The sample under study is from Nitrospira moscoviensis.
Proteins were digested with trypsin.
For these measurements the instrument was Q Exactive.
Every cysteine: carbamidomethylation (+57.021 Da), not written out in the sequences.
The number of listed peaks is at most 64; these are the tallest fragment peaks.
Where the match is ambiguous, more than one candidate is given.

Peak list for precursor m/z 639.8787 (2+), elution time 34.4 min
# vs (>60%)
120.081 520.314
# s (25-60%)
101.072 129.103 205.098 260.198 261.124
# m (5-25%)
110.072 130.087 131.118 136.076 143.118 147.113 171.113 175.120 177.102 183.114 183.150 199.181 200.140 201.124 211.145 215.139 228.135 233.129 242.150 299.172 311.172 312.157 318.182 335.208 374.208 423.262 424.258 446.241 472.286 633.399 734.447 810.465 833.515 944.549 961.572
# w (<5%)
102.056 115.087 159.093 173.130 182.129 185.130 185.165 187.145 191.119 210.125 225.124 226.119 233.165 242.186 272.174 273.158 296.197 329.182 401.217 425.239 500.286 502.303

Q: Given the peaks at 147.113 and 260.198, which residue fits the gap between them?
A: The spacing of 113.085 matches leucine or isoleucine (L/I), whose residue mass is 113.084.

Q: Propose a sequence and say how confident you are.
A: FGIQVTLPYLK
Conf.: 0.99

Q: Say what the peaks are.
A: 147.113 -> y1, 260.198 -> y2, 423.262 -> y3, 520.314 -> y4, 633.399 -> y5, 734.447 -> y6, 833.515 -> y7, 961.572 -> y8, 205.098 -> b2, 318.182 -> b3, 446.241 -> b4, 129.103 -> y1-H2O, 130.087 -> y1-NH3, 242.186 -> y2-H2O, 502.303 -> y4-H2O, 944.549 -> y8-NH3, 472.286 -> y8-H2O++, 177.102 -> a2, 143.118 -> int GI-CO, 171.113 -> int GI, 173.130 -> int VT-CO, 183.114 -> int VT-H2O, 183.150 -> int LP-CO, 187.145 -> int TL-CO, 200.140 -> int QV-CO, 201.124 -> int VT, 211.145 -> int LP, 215.139 -> int TL, 228.135 -> int QV, 233.129 -> int PY-CO, 242.150 -> int IQ, 261.124 -> int PY, 299.172 -> int GIQ, 311.172 -> int QVT-H2O, 329.182 -> int QVT, 374.208 -> int LPY, 101.072 -> imm(Q), 120.081 -> imm(F), 136.076 -> imm(Y)

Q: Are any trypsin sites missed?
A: None present.

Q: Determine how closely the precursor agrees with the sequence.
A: Theoretical m/z = 639.8765, thus error = +3.5 ppm.